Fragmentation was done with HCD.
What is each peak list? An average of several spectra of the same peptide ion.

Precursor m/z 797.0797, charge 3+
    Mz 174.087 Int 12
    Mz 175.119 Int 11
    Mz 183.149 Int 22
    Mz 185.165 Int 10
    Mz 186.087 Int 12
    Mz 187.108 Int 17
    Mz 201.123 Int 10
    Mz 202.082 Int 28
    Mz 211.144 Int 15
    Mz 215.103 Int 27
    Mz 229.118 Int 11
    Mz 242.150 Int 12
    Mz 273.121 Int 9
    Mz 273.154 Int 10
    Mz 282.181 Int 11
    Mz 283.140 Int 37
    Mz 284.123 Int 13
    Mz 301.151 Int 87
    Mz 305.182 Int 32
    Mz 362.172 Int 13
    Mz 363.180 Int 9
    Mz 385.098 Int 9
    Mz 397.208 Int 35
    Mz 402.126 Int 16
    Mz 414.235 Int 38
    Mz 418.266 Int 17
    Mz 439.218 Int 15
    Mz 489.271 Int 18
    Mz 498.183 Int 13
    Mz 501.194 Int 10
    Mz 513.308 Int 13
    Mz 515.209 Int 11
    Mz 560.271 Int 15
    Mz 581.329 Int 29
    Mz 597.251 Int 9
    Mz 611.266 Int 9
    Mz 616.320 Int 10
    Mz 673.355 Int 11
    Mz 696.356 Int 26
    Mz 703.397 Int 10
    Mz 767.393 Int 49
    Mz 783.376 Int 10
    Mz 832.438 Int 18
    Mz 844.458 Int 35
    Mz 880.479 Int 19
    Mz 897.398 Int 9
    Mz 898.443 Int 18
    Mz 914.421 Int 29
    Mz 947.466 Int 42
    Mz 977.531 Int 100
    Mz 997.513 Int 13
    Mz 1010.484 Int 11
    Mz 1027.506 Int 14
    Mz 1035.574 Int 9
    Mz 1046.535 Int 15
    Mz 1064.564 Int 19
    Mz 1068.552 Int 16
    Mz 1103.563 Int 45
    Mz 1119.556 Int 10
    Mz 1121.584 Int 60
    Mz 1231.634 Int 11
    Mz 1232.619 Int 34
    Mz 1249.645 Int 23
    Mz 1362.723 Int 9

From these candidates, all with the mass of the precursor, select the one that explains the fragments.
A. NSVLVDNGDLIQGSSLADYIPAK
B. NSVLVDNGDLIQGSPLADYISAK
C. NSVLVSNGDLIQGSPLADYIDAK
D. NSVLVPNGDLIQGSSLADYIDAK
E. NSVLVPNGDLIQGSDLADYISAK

(B)

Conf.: 0.99
Fragment assignments:
305.182 → y3
418.266 → y4
581.329 → y5
696.356 → y6
767.393 → y7
880.479 → y8
977.531 → y9
489.271 → y9^2
1064.564 → y10
1121.584 → y11
1249.645 → y12
1362.723 → y13
202.082 → b2
301.151 → b3
414.235 → b4
513.308 → b5
914.421 → b9
1027.506 → b10
201.123 → y2-NH3
1231.634 → y12-H2O
1232.619 → y12-NH3
616.320 → y12-H2O^2
673.355 → y13-NH3^2
283.140 → b3-H2O
284.123 → b3-NH3
397.208 → b4-NH3
897.398 → b9-NH3
1010.484 → b10-NH3
174.087 → a2
273.154 → a3
183.149 → PL-CO internal
186.087 → QG internal
187.108 → SV internal
211.144 → PL internal
215.103 → VD internal
229.118 → DL internal
242.150 → IQ internal
273.121 → QGS internal
282.181 → PLA internal
402.126 → DNGD internal
560.271 → PLADY internal